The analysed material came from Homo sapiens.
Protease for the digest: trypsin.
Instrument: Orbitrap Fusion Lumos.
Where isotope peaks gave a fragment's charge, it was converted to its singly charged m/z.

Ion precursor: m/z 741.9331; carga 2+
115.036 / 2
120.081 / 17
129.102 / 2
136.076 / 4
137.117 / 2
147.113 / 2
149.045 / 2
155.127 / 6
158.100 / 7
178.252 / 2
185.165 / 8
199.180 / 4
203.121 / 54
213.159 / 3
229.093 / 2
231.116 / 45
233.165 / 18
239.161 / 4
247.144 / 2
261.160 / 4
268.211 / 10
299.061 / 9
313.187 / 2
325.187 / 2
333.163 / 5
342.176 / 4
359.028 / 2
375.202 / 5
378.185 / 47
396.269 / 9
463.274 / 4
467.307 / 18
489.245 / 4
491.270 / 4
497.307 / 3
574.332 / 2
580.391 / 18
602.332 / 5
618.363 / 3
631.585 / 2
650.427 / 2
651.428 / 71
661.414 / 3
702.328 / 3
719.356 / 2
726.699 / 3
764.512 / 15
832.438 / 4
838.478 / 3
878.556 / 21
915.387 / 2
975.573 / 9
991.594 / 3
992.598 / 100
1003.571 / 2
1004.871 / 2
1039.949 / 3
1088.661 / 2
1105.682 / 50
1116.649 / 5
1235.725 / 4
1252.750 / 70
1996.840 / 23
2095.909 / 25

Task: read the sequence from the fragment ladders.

The neutral mass of the precursor (m/z 741.9331, 2+) is 1481.852 Da.

y ions: C-terminus first, starting mass water plus a proton (19.018):
y1 155.127: +136.109 = K(+8.01)
y2 268.211: +113.084 = L/I
y3 396.269: +128.058 = Q
y4 467.307: +71.038 = A
y5 580.391: +113.084 = L/I
y6 651.428: +71.037 = A
y7 764.512: +113.084 = L/I
y8 878.556: +114.044 = N
y9 992.598: +114.042 = N
y10 1105.682: +113.084 = L/I
y11 1252.750: +147.068 = F
Last y ion to MH+: 230.11 = tentatively E + T, or M + V, order unknown

b ladder, starting at 1.007 for a proton, read from the N-terminus:
b2 231.116: +230.109 = tentatively E + T, or M + V, order unknown
b3 378.185: +147.069 = F
b4 491.270: +113.085 = L/I
b6 719.356: +228.086 = tentatively M + P, or N + N, order unknown
b7 832.438: +113.082 = L/I

Putting the steps together: [gap 230.109]FLNNLALAQLK[Label:13C(6)15N(2)]. This is not a full sequence. Mass does not tell L from I, so L stands for either.

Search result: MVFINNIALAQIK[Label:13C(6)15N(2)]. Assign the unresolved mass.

230.109 = MV (calculated 230.109)
Its calculated mass is 1481.852 Da, and the precursor gives 1481.852.

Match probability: 99%
Fragment assignments: 120.081 [immonium F]; 137.117 [y1-H2O]; 155.127 [y1]; 203.121 [a2]; 229.093 [int. NN]; 231.116 [b2]; 233.165 [int. FI-CO]; 247.144 [int. VF]; 261.160 [int. FI]; 268.211 [y2]; 313.187 [int. LAQ]; 342.176 [int. INN]; 375.202 [int. FIN]; 378.185 [b3]; 396.269 [y3]; 463.274 [a4]; 467.307 [y4]; 489.245 [int. FINN]; 491.270 [b4]; 580.391 [y5]; 618.363 [y11-NH3++]; 651.428 [y6]; 702.328 [b6-NH3]; 719.356 [b6]; 764.512 [y7]; 832.438 [b7]; 878.556 [y8]; 975.573 [y9-NH3]; 992.598 [y9]; 1088.661 [y10-NH3]; 1105.682 [y10]; 1235.725 [y11-NH3]; 1252.750 [y11]